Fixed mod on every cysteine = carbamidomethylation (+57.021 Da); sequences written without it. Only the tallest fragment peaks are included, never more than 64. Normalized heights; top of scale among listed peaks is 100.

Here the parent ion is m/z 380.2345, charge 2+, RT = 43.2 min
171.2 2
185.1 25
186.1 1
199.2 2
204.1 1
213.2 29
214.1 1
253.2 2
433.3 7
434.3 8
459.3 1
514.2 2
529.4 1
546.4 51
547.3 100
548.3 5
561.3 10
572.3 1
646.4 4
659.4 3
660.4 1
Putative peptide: IVITEGK
How sure: almost certain, 99%
Modifications: none | Molecular formula: C34H62N8O11 | Theoretical neutral mass: 758.4538 Da | Precursor mass error: +0.8 ppm | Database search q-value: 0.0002 | Measured neutral mass: 758.454 Da
Identified fragments: 547.3 y5, 213.2 b2, 185.1 a2, 434.3 y4, 548.3 y5+i, 646.4 y6, 204.1 y2

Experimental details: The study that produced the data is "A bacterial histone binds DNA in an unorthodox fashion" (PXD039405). Conditions of this sample: organism: Bdellovibrio bacteriovorus; material: cells; extract: sucrose gradient top fraction (soluble cytosolic proteins); method: LTQ Orbitrap Velos, CID, 120 min stepped gradient. The sample was digested using trypsin. These are CID spectra. Fragments were measured at unit resolution, so match them within 0.5 m/z.